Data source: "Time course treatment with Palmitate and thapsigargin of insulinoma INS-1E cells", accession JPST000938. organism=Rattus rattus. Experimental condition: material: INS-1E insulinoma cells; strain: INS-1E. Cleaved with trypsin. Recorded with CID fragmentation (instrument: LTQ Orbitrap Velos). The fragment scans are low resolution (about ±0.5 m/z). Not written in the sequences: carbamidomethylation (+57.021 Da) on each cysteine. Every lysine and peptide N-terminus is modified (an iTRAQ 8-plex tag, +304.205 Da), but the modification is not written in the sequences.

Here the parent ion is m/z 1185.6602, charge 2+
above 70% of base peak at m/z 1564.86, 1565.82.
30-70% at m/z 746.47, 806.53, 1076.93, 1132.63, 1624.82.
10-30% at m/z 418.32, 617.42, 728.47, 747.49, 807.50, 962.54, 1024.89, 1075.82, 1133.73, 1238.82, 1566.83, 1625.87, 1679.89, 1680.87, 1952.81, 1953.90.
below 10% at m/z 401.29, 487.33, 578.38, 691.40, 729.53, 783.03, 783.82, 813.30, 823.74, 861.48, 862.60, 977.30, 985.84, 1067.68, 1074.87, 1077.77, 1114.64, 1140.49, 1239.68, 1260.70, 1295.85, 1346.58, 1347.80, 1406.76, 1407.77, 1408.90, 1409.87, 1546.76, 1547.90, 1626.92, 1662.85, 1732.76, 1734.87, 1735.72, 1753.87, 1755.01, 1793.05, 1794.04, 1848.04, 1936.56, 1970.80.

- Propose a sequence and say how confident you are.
  ICIDKGLTDESEILR - 99%

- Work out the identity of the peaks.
  y(11)+ 1564.86
y(11)+ isotope 1565.82
b(4)+ 806.53
y(6)+ 746.47
b(9)+ 1624.82
y(10)+ 1132.63
b(9)+ isotope 1625.87
b(1)+ 418.32
y(6)+ isotope 747.49
b(4)+ isotope 807.50
y(5)+ 617.42
y(9)+ 1075.82
y(10)+ isotope 1133.73
y(8)+ 962.54
y(6)-H2O+ 728.47
y(12)+ 1679.89
y(12)+ isotope 1680.87
b(5)+ 1238.82
b(7)+ 1408.90
y(14)++ 977.30
y(3)+ 401.29
y(11)++ 783.03
y(13)+ 1793.05
b(10)+ isotope 1755.01
b(6)+ 1295.85
y(12)-NH3+ 1662.85
y(7)+ 861.48
y(13)+ isotope 1794.04
b(3)+ 691.40
b(2)+ 578.38
b(7)+ isotope 1409.87
b(5)+ isotope 1239.68
b(10)+ 1753.87
y(10)-H2O+ 1114.64

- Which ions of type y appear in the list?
  y3, y5, y6, y7, y8, y9, y10, y11, y12, y13 and y14.